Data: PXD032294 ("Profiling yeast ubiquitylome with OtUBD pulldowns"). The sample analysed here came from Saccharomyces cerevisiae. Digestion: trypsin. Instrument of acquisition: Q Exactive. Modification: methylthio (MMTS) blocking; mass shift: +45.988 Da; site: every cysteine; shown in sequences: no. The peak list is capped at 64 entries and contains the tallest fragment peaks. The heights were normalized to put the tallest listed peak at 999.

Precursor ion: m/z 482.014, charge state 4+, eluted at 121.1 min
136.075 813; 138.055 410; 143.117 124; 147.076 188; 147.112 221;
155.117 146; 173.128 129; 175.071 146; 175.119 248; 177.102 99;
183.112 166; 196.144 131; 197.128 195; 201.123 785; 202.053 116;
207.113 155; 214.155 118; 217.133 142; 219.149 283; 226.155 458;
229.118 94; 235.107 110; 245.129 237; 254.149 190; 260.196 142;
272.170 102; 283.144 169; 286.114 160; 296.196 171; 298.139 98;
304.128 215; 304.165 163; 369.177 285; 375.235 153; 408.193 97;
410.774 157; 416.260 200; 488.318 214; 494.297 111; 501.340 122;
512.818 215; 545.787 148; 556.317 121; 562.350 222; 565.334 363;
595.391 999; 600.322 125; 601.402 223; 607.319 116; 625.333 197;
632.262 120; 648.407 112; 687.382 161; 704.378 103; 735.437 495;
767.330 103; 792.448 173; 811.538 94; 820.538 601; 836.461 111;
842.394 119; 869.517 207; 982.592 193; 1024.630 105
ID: QIYFGLIHEAKPYFAK
ID confidence: 0.90
Chemical formula: C95H137N21O22
Explained intensity: 20%
Cleavages seen: 5 of 15
From protein: Protein SNQ2 (SNQ2, P32568)
Residues: 388-403
Taxon: Saccharomyces cerevisiae
Residues the ladder does not order: Q1-F4, G5-I7, H8-K11, P12-Y13, F14-A15
Fragment assignments:
136.075 813 [immonium Y]; 138.055 410 [none]; 143.117 124 [none]; 147.076 188 [none]; 147.112 221 [y1];
155.117 146 [none]; 173.128 129 [none]; 175.071 146 [none]; 175.119 248 [none]; 177.102 99 [none];
183.112 166 [y3^2+]; 196.144 131 [none]; 197.128 195 [none]; 201.123 785 [y2-NH3]; 202.053 116 [none];
207.113 155 [none]; 214.155 118 [a2]; 217.133 142 [none]; 219.149 283 [none]; 226.155 458 [none];
229.118 94 [none]; 235.107 110 [none]; 245.129 237 [none]; 254.149 190 [none]; 260.196 142 [none];
272.170 102 [none]; 283.144 169 [none]; 286.114 160 [none]; 296.196 171 [none]; 298.139 98 [none];
304.128 215 [none]; 304.165 163 [none]; 369.177 285 [none]; 375.235 153 [none]; 408.193 97 [none];
410.774 157 [none]; 416.260 200 [none]; 488.318 214 [none]; 494.297 111 [none]; 501.340 122 [none];
512.818 215 [none]; 545.787 148 [y9^2+]; 556.317 121 [none]; 562.350 222 [none]; 565.334 363 [none];
595.391 999 [none]; 600.322 125 [none]; 601.402 223 [none]; 607.319 116 [none]; 625.333 197 [y5];
632.262 120 [none]; 648.407 112 [none]; 687.382 161 [y12^2+]; 704.378 103 [b6-H2O]; 735.437 495 [none];
767.330 103 [none]; 792.448 173 [none]; 811.538 94 [none]; 820.538 601 [none]; 836.461 111 [none];
842.394 119 [none]; 869.517 207 [none]; 982.592 193 [none]; 1024.630 105 [none]